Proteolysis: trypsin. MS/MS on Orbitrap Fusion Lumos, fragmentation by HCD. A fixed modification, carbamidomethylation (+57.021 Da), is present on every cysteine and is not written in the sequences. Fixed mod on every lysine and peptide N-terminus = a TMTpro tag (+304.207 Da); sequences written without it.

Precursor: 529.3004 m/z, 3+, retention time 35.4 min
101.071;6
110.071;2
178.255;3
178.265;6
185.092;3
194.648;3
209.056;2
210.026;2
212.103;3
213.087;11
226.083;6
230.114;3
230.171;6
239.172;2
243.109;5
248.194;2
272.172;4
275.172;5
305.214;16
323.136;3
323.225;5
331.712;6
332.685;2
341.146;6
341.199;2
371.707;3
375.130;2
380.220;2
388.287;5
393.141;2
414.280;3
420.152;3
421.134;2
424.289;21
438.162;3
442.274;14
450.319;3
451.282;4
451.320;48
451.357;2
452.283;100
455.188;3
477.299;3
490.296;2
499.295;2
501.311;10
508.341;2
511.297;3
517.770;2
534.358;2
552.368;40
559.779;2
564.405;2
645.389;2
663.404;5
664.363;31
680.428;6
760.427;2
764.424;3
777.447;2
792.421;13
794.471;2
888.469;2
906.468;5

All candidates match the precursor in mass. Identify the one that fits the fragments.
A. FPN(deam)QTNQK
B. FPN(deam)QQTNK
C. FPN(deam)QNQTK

C, namely FPN(deam)QNQTK.

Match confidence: 0.98
Identified fragments: 101.071 imm(Q) | 185.092 internal-PN(deam)-CO | 212.103 internal-QT-H2O | 213.087 internal-PN(deam) | 230.114 internal-QT | 243.109 internal-QN | 305.214 tag ion | 331.712 y_3-H2O²⁺ | 341.146 internal-PN(deam)Q | 424.289 a_1 | 451.320 y_1 | 452.283 b_1 | 455.188 internal-PN(deam)QN | 534.358 y_2-H2O | 552.368 y_2 | 663.404 y_3-NH3 | 664.363 b_3 | 680.428 y_3 | 764.424 a_4 | 777.447 y_4-NH3 | 792.421 b_4 | 794.471 y_4 | 906.468 b_5